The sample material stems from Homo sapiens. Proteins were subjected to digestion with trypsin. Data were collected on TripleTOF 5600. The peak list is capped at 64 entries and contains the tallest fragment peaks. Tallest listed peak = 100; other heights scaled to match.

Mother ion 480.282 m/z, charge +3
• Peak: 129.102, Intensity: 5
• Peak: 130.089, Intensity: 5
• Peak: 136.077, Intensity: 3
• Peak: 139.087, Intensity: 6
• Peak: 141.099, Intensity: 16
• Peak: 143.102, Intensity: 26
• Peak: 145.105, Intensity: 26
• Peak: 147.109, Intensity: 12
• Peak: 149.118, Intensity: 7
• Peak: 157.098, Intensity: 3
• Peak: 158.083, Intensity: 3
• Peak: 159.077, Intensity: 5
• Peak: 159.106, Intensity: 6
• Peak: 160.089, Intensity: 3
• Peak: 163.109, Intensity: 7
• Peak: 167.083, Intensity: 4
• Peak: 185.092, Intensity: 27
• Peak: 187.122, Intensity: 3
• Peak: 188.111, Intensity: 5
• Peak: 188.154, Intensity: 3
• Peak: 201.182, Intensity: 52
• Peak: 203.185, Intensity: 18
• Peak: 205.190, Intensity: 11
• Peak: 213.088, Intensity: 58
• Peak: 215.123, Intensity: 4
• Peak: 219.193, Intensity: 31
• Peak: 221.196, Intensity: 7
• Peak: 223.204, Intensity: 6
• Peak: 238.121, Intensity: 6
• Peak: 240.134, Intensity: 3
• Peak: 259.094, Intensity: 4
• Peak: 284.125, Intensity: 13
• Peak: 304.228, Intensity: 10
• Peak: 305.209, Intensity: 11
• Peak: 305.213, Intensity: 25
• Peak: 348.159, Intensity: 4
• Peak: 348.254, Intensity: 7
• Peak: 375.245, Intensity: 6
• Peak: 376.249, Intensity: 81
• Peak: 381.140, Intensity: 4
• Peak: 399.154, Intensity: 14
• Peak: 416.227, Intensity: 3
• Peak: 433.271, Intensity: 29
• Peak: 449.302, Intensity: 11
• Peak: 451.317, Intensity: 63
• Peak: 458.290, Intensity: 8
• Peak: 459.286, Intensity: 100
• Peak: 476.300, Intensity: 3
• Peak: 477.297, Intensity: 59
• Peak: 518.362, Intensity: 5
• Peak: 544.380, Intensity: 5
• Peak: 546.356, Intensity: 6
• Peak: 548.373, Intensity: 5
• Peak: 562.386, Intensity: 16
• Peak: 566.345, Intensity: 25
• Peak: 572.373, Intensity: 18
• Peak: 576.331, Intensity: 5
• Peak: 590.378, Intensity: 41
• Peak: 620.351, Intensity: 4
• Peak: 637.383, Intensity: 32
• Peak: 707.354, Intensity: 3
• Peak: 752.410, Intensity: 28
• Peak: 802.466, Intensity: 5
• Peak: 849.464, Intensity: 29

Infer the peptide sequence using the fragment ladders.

Precursor: m/z 480.282; charge: 3+; neutral mass: 1437.824 Da.

From a start of water plus a proton (19.018), the y ions read from the C-terminal end:
y1 451.317: +432.299 = K(+304.21)
y2 566.345: +115.028 = D
y3 637.383: +71.038 = A
y4 752.410: +115.027 = D
y5 849.464: +97.054 = P
The last y ion falls 589.37 short of MH+, which corresponds to a gap that fits E + R, or V + W, after taking off the terminal +304.21 (order open)

We read the b series from the N-terminus, starting from a proton (1.007):
b1 376.249: +375.242 = A with the terminal +304.21
b2 477.297: +101.048 = T
b3 590.378: +113.081 = L/I
b5 802.466: +212.088 = a gap that fits D + P (order open)
Last b ion to MH+ minus water: 618.35 = a stretch that the mass alone does not identify

The peptide comes out as (itraq8)-ATLPDADK(itraq8), calculated mass 1437.829 Da. Note that the steps do not separate L from I.

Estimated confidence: confident, 99%
Annotated peaks: 459.286: b2-H2O; 376.249: b1; 451.317: y1; 477.297: b2; 213.088: int PD; 590.378: b3; 637.383: y3; 849.464: y5; 752.410: y4; 185.092: int PD-CO; 566.345: y2; 305.213: tag ion; 572.373: b3-H2O; 562.386: a3; 399.154: int PDAD; 284.125: int PDA; 449.302: a2; 348.254: a1; 802.466: b5; 620.351: y3-NH3; 416.227: y5-H2O^2+